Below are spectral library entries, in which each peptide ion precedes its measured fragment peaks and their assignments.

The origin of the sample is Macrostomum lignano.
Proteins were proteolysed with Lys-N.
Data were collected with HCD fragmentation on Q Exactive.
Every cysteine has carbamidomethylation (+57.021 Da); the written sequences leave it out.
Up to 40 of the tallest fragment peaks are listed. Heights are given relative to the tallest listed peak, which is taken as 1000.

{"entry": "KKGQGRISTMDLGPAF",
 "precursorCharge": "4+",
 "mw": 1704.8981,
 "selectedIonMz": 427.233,
 "mz": [102.056, 103.055, 104.054, 110.072, 116.071, 120.066, 120.081, 129.103, 136.076, 141.102, 155.082, 166.087, 169.097, 169.134, 171.149, 197.129, 199.145, 201.124, 213.160, 215.139, 229.155, 231.171, 237.124, 267.207, 296.197, 312.228, 401.549, 478.787, 537.772, 544.306, 593.308, 601.820, 630.331, 658.362, 672.875, 677.868, 678.364, 686.873, 946.443, 1116.548],
 "intensity": [36, 50, 57, 30, 121, 36, 1000, 186, 40, 54, 27, 491, 30, 48, 50, 81, 297, 27, 46, 28, 111, 25, 26, 22, 24, 51, 49, 42, 24, 37, 42, 468, 58, 25, 24, 28, 35, 227, 52, 28],
 "ion": ["", "", "Imm-M", "", "", "", "Imm-F", "b2²⁺", "", "internal PA-CO", "internal GP", "y1", "internal PA", "", "", "", "", "internal IS", "", "", "", "", "y2", "", "", "", "b11³⁺", "b9²⁺", "", "b10²⁺", "b11-NH3²⁺", "b11²⁺", "", "b12²⁺", "", "b13-H2O²⁺", "b13-NH3²⁺", "b13²⁺", "", ""]}
Assignment confidence: 99%